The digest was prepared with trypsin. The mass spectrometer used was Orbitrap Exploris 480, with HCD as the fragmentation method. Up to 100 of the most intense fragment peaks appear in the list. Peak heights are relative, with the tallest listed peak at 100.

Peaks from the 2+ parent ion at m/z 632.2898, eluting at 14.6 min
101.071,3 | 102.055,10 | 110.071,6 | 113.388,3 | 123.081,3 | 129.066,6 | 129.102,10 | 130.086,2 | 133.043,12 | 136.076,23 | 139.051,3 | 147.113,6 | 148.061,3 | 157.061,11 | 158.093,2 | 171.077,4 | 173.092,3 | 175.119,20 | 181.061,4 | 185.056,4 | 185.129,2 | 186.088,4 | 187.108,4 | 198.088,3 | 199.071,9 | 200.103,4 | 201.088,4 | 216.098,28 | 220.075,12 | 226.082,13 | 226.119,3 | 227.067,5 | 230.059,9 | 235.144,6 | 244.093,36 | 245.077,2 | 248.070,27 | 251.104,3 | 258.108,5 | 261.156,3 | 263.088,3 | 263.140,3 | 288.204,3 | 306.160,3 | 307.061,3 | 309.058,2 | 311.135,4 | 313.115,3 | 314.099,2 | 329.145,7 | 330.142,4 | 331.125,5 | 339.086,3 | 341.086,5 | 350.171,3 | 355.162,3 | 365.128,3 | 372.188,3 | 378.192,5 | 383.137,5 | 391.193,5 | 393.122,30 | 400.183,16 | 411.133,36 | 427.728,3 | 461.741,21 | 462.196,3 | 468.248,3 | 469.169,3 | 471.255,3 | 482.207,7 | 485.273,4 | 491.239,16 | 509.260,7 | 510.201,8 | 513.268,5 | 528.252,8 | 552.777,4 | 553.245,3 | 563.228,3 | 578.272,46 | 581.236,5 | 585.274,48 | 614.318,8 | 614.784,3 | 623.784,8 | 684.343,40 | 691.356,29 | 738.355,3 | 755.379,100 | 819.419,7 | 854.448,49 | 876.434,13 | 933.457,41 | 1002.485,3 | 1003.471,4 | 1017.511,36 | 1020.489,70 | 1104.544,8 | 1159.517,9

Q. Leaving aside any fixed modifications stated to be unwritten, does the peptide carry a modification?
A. The answer is no.

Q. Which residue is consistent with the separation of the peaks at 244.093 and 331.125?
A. Difference 87.032, in line with serine (S) (residue mass 87.032).

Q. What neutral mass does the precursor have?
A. That works out to 1262.565 Da: (m/z − 1.00728) × 2.

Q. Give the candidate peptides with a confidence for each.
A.
* NESGGQISGQMR [99%]

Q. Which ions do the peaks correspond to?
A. y1 at 175.119 | y2 at 306.160 | y4 at 491.239 | y5 at 578.272 | y6 at 691.356 | y7 at 819.419 | y8 at 876.434 | y9 at 933.457 | y10 at 1020.489 | b2 at 244.093 | b3 at 331.125 | y1-17 at 158.093 | y10-18 at 1002.485 | y10-17 at 1003.471 | b2-18 at 226.082 | b2-17 at 227.067 | b3-18 at 313.115 | b3-17 at 314.099 | a2 at 216.098 | precursor-17^2 at 623.784 | SGGQ internal at 330.142 | imm Q at 101.071 | imm E at 102.055

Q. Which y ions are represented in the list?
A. y1, y2, y4, y5, y6, y7, y8, y9 and y10.

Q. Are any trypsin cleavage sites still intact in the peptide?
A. No, none.

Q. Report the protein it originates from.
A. Valine--tRNA ligase (valS, A0A126Y7S9, Streptomyces albidoflavus), residues 132 to 143.

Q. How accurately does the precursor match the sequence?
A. Using the theoretical m/z of 632.2910, one obtains an error of -1.8 ppm.